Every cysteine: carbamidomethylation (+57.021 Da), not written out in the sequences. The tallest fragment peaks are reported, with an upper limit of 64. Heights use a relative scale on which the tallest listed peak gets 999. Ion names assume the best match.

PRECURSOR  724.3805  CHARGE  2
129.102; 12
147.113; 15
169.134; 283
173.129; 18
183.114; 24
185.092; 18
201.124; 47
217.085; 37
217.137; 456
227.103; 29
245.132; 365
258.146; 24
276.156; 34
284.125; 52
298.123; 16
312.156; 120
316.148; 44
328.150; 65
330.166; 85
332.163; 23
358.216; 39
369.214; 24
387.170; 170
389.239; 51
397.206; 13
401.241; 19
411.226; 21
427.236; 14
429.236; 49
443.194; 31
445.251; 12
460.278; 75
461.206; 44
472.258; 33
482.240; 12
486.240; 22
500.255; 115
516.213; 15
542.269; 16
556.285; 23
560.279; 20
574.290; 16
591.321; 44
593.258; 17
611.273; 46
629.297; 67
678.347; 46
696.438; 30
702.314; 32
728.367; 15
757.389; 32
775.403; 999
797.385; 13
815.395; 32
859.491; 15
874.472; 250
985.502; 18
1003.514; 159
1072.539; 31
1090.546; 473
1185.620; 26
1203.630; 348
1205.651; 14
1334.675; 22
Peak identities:
129.10: y1-H2O
147.11: y1
173.13: int(LS-CO)
183.11: int(LS-H2O)
185.09: int(PS)
201.12: int(LS)
217.14: a2
245.13: b2
258.15: y2-H2O
276.16: y2
312.16: int(LSE-H2O)
316.15: int(SEV)
330.17: int(LSE)
332.16: int(MLS)
358.22: b3
387.17: int(PSMA)
389.24: y3
427.24: b4-H2O
429.24: int(LSEV)
445.25: b4
460.28: y4
461.21: int(MLSE)
500.26: int(PSMAI)
556.29: b5-H2O
574.29: b5
591.32: y5
629.30: int(PSMAIE)
678.35: y6
757.39: y7-H2O
775.40: y7
874.47: y8
985.50: y9-H2O
1003.51: y9
1072.54: y10-H2O
1090.55: y10
1185.62: y11-H2O
1203.63: y11
1334.68: y12
Suggested sequence: LMLSEVPSMAIEK
Conf.: 99%
Calculated mass: 1446.7462 Da
Observed mass: 1446.746 Da
Residues whose order the peaks leave open: none

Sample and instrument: Species in the dataset: Spodoptera frugiperda and Trichoplusia ni. Experimental condition: strain: High Five; material: cells; extract: tryptic peptides, high pH reversed-phase prefractionated; method: MaxQuant Andromeda peak list, HCD FTMS. The digestion used trypsin. Charge deconvolution was applied to those fragments whose charge was readable.